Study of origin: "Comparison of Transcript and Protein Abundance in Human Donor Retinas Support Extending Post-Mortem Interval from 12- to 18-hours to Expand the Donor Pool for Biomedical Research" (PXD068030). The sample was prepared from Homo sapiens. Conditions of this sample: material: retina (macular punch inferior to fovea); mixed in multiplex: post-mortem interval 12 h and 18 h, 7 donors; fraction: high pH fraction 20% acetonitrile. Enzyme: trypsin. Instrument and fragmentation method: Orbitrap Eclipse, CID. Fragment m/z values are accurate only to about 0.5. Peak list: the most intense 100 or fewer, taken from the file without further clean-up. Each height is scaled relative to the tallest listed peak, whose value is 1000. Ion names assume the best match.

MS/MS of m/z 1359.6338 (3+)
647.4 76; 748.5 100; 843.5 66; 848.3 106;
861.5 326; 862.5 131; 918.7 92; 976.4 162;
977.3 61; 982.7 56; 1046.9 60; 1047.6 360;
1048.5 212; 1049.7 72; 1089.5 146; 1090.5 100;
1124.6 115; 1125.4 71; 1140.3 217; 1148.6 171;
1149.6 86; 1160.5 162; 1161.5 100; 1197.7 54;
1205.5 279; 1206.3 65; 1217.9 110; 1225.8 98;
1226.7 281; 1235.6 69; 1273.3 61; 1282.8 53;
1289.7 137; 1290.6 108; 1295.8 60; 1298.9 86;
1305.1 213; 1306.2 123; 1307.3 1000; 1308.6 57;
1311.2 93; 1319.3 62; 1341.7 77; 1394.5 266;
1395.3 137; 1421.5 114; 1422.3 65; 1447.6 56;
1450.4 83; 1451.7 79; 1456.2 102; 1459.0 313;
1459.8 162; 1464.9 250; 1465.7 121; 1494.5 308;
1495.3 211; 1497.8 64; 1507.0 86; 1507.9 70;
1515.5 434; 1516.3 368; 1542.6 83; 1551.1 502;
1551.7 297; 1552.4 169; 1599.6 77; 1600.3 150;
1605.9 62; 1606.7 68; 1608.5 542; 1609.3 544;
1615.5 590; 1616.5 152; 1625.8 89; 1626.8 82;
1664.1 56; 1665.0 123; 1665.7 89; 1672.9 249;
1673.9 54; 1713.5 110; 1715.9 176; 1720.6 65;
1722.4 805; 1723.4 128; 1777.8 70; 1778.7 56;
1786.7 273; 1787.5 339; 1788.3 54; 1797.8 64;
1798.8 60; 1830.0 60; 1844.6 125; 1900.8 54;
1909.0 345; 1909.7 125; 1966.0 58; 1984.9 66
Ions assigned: 848.3 [y7], 976.4 [y8 +Q], 1089.5 [y9 +L], 1160.5 [y10 +A], 1289.7 [y11 +E], 918.7 [y13(2+) +NK(+304.21)], 982.7 [y14(2+) +Q], 1046.9 [y15(2+) +E], 1140.3 [y17(2+) +GE], 1197.7 [y18(2+) +D], 1421.5 [y22(2+)], 1464.9 [y23(2+) +S], 1515.5 [y24(2+) +T], 1608.5 [y25(2+) +W], 1715.9 [y27(2+) +TL], 647.4 [b3 +(+304.21)-DNL], 748.5 [b4 +T], 861.5 [b5 +L], 1047.6 [b6 +W], 1148.6 [b7 +T], 1235.6 [b8 +S], 1497.8 [b10 +DM(+15.99)], 1984.9 [b15], 1394.5 [b19(2+)], 1459.0 [b20(2+) +E], 1494.5 [b21(2+) +A], 1551.1 [b22(2+) +L], 1615.5 [b23(2+) +Q], 1672.9 [b24(2+) +D], 1722.4 [b25(2+) +V], 1786.7 [b26(2+) +E], 1844.6 [b27(2+) +D], 1909.0 [b28(2+) +E], 1966.0 [b29(2+) +N], 1456.2 [y23-H2O(2+)], 843.5 [b5-H2O], 1450.4 [b20-H2O(2+)], 1713.5 [b25-H2O(2+)], 1777.8 [b26-H2O(2+)], 1665.7 [b12-H2O or y26(2+)], 862.5 [b5 13C], 977.3 [y8 13C], 1048.5 [b6 13C], 1090.5 [y9 13C], 1149.6 [b7 13C], 1161.5 [y10 13C]
What it could be:
#1 (+304.21)-DNLTLWTSDM(+15.99)Q(+0.98)GDGEEQNK(+304.21)EALQDVEDENQ (confidence 40%)
#2 (+304.21)-DNLTLWTSDM(+15.99)QGDGEEQN(+0.98)K(+304.21)EALQDVEDENQ (confidence 40%)
#3 (+304.21)-DNLTLWTSDM(+15.99)QGDGEEQ(+0.98)NK(+304.21)EALQDVEDENQ (confidence 15%)
The doubt is over which residue is modified.
Protein's organism: Homo sapiens | Precursor neutral mass: 4075.880 Da